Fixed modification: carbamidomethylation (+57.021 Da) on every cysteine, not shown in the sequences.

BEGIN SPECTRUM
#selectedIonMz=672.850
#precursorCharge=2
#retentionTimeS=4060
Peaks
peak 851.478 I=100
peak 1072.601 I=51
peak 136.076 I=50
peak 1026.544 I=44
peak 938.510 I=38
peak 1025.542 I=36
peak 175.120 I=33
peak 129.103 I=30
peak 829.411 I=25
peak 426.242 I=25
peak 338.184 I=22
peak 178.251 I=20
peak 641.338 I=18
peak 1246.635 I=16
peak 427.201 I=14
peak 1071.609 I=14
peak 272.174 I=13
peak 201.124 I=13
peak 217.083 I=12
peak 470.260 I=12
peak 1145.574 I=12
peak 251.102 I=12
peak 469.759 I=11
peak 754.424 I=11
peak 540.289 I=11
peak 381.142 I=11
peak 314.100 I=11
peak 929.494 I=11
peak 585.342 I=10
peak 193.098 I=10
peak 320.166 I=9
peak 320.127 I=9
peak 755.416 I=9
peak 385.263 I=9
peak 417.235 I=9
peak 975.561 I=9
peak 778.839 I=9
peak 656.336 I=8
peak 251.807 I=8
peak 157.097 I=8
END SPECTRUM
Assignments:
175.120	y1 +R
540.289	y4 +LHD
641.338	y5 +T
754.424	y6 +L
851.478	y7 +P
426.242	y7^2
938.510	y8 +S
469.759	y8^2
1025.542	y9 +S
157.097	b2 +VG
320.166	b3 +Y
417.235	y7-H2O^2
129.103	a2
251.102	int(YS)
136.076	imm(Y)
470.260	y8^2 iso1
1026.544	y9 iso1
Suggested sequence: VGYSSPLTLHDR (firm)
Theoretical neutral mass: 1343.6834 Da; Matched intensity: 59%; Bond coverage: 8 of 11; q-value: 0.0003; From protein: long-chain-fatty-acid--CoA ligase (acs-4, Q20121); Protein positions: 358-369; Protein's organism: Caenorhabditis elegans; Measured neutral mass: 1343.685 Da; Stretches of unproven order: V1-G2, L9-D11

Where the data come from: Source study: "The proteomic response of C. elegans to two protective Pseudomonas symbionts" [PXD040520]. Biological source: Caenorhabditis elegans. The study asks how two protective Pseudomonas isolates from the natural C. elegans microbiota change the host proteome. Wild-type worms were raised on peptone-free medium plates with lawns of P. lurida MYb11, P. fluorescens MYb115 or the control E. coli OP50, and were harvested as young adults, with four biological replicates per diet. The sample: material: whole body; genotype: wild type; treatment: Escherichia coli OP50 (control); time: 12 h post L4 (young adult); medium: peptone-free medium plates. Cleaved with trypsin. Note that the data were acquired on Orbitrap Fusion Lumos with HCD fragmentation.